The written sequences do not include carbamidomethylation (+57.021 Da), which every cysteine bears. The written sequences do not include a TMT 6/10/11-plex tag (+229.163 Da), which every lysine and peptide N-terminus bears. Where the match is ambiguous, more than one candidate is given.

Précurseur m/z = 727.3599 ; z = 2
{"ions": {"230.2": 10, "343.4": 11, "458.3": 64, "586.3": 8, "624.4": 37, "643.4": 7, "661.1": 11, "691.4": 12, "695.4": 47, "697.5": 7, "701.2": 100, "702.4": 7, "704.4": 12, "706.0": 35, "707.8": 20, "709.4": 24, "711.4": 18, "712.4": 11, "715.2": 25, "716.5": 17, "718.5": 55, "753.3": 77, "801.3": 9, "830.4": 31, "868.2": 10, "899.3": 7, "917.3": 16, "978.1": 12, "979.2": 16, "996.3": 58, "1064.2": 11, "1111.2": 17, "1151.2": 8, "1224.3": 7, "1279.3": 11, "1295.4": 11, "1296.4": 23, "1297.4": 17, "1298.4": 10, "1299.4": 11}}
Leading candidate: LDQDESFSQR
Confidence in the match: high
Lower-ranked matches: none found
Mods: only the fixed ones; Elemental formula: C58[13C]4H97N16[15N]O23; Explained intensity: 52%; From protein: Apoptotic protease-activating factor 1 (APAF1, O14727); Protein positions: 206-215; Organism: Homo sapiens; Precursor neutral mass: 1452.705 Da
Fragment annotation: b4 at 701.2; y6 at 753.3; b2 at 458.3; y8 at 996.3; precursor-18^2 at 718.5; y5 at 624.4; b5 at 830.4; b6 at 917.3; b1 at 343.4; b3 at 586.3; b6-18 at 899.3

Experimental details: Source species: Homo sapiens. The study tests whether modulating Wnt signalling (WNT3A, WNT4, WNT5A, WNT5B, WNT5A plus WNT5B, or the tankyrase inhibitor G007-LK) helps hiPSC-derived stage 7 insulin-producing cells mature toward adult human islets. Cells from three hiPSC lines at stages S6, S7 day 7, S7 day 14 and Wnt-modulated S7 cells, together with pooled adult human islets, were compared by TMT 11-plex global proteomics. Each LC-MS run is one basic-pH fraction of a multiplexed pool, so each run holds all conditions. Sample details: run type: fraction series; material: hiPSC-derived pancreatic endocrine cells and adult pancreatic islets (mixed in TMT pool); extract: basic pH reversed-phase peptide fraction. Protease used: trypsin. Spectra were recorded on Orbitrap Fusion using CID fragmentation. Fragment m/z values are accurate only to about 0.5.